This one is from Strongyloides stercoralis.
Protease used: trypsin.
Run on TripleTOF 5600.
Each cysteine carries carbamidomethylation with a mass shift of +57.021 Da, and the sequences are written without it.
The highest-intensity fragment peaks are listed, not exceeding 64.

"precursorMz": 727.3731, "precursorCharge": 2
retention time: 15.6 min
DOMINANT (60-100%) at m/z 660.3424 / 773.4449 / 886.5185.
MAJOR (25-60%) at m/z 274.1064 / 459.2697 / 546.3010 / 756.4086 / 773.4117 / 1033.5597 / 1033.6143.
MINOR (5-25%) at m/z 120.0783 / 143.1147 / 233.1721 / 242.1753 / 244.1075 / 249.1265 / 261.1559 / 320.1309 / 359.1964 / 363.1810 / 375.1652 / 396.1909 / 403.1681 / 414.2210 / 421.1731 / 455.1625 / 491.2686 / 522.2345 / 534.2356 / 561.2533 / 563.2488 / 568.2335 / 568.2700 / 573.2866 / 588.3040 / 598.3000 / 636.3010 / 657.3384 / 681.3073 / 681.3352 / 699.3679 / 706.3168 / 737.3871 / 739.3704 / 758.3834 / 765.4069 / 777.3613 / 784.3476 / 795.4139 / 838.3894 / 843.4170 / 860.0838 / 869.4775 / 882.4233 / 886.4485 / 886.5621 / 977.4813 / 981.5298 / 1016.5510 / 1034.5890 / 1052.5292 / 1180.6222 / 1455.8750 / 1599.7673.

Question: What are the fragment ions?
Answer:
y8	886.52
y6	660.34
y7	773.41
y9	1033.56
b3	274.11
y5	546.30
y4	459.27
y7-17	756.41
imm. F	120.08
b4-18	403.17
b5	568.23
b4	421.17
y8-17	869.48
y9-17	1016.55
b9-18	977.48
b6	681.34
TF internal	249.13
TFF internal	396.19

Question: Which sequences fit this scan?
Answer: GDTFFIINSGQVR
Reliability: almost certain, 99%

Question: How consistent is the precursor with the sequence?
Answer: A theoretical m/z of 727.3753 puts the error at -3.1 ppm.

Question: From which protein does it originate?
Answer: cGMP-dependent protein kinase (A0A0K0EM59), residues 350 to 362.

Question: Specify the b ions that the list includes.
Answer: b3, b4, b5 and b6.

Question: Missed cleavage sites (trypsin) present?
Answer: No missed sites.